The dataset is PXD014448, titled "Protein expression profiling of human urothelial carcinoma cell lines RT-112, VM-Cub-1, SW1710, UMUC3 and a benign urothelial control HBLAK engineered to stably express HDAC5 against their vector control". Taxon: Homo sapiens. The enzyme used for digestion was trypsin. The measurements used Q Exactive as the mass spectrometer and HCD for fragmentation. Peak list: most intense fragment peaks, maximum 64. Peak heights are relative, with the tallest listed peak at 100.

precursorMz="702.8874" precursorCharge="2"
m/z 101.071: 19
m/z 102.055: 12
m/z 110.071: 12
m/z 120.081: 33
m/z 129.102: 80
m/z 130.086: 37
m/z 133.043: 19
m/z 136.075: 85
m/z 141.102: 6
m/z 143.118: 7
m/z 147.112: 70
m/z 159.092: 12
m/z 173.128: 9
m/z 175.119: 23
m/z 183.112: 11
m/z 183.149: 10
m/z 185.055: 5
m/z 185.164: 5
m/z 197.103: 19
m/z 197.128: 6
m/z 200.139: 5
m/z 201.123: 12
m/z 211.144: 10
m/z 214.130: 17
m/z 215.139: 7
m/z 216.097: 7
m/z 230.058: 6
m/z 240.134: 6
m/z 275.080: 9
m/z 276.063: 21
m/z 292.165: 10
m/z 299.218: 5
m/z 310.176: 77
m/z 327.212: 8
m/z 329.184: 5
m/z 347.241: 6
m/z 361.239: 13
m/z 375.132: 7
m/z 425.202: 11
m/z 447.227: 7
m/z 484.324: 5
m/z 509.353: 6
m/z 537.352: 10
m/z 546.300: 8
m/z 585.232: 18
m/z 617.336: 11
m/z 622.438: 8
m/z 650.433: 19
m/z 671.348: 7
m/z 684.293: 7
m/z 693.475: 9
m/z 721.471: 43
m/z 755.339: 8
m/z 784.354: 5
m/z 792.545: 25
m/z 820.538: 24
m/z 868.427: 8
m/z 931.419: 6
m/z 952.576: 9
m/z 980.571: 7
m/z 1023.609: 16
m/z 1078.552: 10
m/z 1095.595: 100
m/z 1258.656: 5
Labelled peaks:
* 147.112 = y1
* 310.176 = y2
* 425.202 = y3
* 585.232 = y4
* 755.339 = y6
* 868.427 = y7
* 1078.552 = y9
* 214.130 = b2
* 327.212 = b3
* 537.352 = b5
* 650.433 = b6
* 721.471 = b7
* 361.239 = b7^2
* 820.538 = b8
* 980.571 = b9
* 1095.595 = b10
* 1258.656 = b11
* 129.102 = y1-H2O
* 130.086 = y1-NH3
* 292.165 = y2-H2O
* 197.103 = b2-NH3
* 299.218 = a3
* 509.353 = a5
* 622.438 = a6
* 693.475 = a7
* 792.545 = a8
* 952.576 = a9
* 183.149 = int LP-CO
* 211.144 = int LP
* 276.063 = int C(+57.02)D
* 375.132 = int VC(+57.02)D
* 133.043 = C(cam) immonium
* 136.075 = Y immonium
Sequences that fit:
1. GRLPLLAVC(+57.02)DYK: 99%
Modifications: carbamidomethylation on C9 | Theoretical neutral mass: 1403.7595 Da | Precursor error: +0.5 ppm | Protein's organism: Homo sapiens | Observed mass: 1403.760 Da